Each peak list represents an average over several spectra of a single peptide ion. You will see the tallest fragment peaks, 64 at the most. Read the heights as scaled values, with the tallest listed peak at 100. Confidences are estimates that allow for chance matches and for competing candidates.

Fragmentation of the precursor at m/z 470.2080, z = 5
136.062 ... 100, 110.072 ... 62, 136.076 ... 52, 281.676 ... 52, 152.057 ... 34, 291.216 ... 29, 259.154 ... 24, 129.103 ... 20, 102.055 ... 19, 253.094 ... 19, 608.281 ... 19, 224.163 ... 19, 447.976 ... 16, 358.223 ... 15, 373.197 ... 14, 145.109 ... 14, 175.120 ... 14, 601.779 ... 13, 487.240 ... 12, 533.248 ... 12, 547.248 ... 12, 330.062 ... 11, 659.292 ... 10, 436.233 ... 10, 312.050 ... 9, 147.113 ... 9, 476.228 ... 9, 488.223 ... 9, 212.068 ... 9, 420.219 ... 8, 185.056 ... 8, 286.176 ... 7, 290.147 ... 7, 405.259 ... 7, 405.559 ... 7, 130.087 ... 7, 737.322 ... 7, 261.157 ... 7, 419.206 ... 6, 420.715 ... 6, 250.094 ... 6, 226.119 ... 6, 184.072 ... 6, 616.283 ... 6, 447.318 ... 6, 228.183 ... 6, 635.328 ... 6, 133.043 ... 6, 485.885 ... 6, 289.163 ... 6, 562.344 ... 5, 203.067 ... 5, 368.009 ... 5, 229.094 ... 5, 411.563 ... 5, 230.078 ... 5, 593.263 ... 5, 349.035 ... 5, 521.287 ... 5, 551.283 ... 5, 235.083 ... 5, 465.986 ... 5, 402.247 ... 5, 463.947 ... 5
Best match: (itraq4)-NNNENYHDHNNC(cam)DDRK(itraq4) (prob. 99%)
Modifications: an iTRAQ 4-plex tag on the N-terminus, carbamidomethylation on C12 and an iTRAQ 4-plex tag on K16
Elemental formula: C87[13C]6H139N33[15N]2O35S
Theoretical neutral mass: 2346.0036 Da
Order taken from the database: N5-H7, C12-D13
Peak labels:
136.062 ... 100 [unknown], 110.072 ... 62 [imm. H], 136.076 ... 52 [imm. Y], 281.676 ... 52 [y3++], 152.057 ... 34 [unknown], 291.216 ... 29 [y1+], 259.154 ... 24 [b1+], 129.103 ... 20 [unknown], 102.055 ... 19 [imm. E], 253.094 ... 19 [unknown], 608.281 ... 19 [unknown], 224.163 ... 19 [y2++], 447.976 ... 16 [unknown], 358.223 ... 15 [unknown], 373.197 ... 14 [b2+], 145.109 ... 14 [whole tag], 175.120 ... 14 [unknown], 601.779 ... 13 [y8++], 487.240 ... 12 [b3+], 533.248 ... 12 [y7++], 547.248 ... 12 [unknown], 330.062 ... 11 [unknown], 659.292 ... 10 [y9++], 436.233 ... 10 [unknown], 312.050 ... 9 [unknown], 147.113 ... 9 [unknown], 476.228 ... 9 [y6++], 488.223 ... 9 [unknown], 212.068 ... 9 [unknown], 420.219 ... 8 [unknown], 185.056 ... 8 [unknown], 286.176 ... 7 [unknown], 290.147 ... 7 [unknown], 405.259 ... 7 [unknown], 405.559 ... 7 [unknown], 130.087 ... 7 [unknown], 737.322 ... 7 [unknown], 261.157 ... 7 [unknown], 419.206 ... 6 [y5++], 420.715 ... 6 [unknown], 250.094 ... 6 [unknown], 226.119 ... 6 [unknown], 184.072 ... 6 [unknown], 616.283 ... 6 [b4+], 447.318 ... 6 [y2+], 228.183 ... 6 [unknown], 635.328 ... 6 [unknown], 133.043 ... 6 [imm. C(cam)], 485.885 ... 6 [unknown], 289.163 ... 6 [unknown], 562.344 ... 5 [y3+], 203.067 ... 5 [unknown], 368.009 ... 5 [unknown], 229.094 ... 5 [unknown], 411.563 ... 5 [unknown], 230.078 ... 5 [unknown], 593.263 ... 5 [y8-NH3++], 349.035 ... 5 [unknown], 521.287 ... 5 [unknown], 551.283 ... 5 [unknown], 235.083 ... 5 [unknown], 465.986 ... 5 [unknown], 402.247 ... 5 [unknown], 463.947 ... 5 [unknown]

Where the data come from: The sample was sourced from Plasmodium falciparum. The data were collected using HCD fragmentation.